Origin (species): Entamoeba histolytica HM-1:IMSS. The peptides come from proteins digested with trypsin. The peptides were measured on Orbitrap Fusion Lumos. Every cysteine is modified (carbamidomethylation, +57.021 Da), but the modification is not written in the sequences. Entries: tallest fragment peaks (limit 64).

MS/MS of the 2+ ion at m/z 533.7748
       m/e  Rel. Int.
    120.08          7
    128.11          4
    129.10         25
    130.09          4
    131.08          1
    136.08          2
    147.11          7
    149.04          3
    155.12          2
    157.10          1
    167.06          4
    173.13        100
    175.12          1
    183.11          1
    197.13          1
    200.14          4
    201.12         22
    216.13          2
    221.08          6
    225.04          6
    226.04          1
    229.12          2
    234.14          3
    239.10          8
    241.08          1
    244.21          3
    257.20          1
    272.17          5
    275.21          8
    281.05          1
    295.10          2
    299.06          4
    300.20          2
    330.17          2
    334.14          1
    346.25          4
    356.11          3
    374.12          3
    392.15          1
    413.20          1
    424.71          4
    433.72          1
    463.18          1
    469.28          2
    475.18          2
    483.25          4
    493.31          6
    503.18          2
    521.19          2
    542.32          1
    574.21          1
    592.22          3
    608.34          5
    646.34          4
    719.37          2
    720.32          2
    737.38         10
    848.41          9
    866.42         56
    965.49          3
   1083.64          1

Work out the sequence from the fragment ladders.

Precursor: m/z 533.7748; charge: 2+; neutral mass: 1065.535 Da.

y fragments, read from the C-terminus, starting with one water and one proton (19.018):
y1 147.11: +128.09 = K
y2 275.21: +128.10 = K
y3 346.25: +71.04 = A
y4 493.31: +147.06 = F
y5 608.34: +115.03 = D
y6 737.38: +129.04 = E
y7 866.42: +129.04 = E
y8 965.49: +99.07 = V
Step from the final y ion to the whole peptide (MH+): 101.05 = T

b ions in order from the N-terminus, measured from a proton (1.007):
b2 201.12: +200.11 = a gap, perhaps L/I + S, or T + V
b3 330.17: +129.05 = E

Assigned peptide TVEEDFAKK, theoretical mass 1065.534 Da.

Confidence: very strong, 99%
Assigned peaks:
| m/z | ion |
|---|---|
| 120.08 | immonium F |
| 129.10 | y1-H2O |
| 130.09 | y1-NH3 |
| 147.11 | y1 |
| 173.13 | a2 |
| 183.11 | b2-H2O |
| 200.14 | int(AK) |
| 201.12 | b2 |
| 229.12 | int(VE) |
| 257.20 | y2-H2O |
| 275.21 | y2 |
| 330.17 | b3 |
| 334.14 | int(DFA) |
| 346.25 | y3 |
| 356.11 | int(EED-H2O) |
| 374.12 | int(EED) |
| 392.15 | int(EDF) |
| 424.71 | y7-H2O++ |
| 433.72 | y7++ |
| 463.18 | int(EDFA) |
| 483.25 | y8++ |
| 493.31 | y4 |
| 521.19 | int(EEDF) |
| 608.34 | y5 |
| 719.37 | y6-H2O |
| 737.38 | y6 |
| 848.41 | y7-H2O |
| 866.42 | y7 |
| 965.49 | y8 |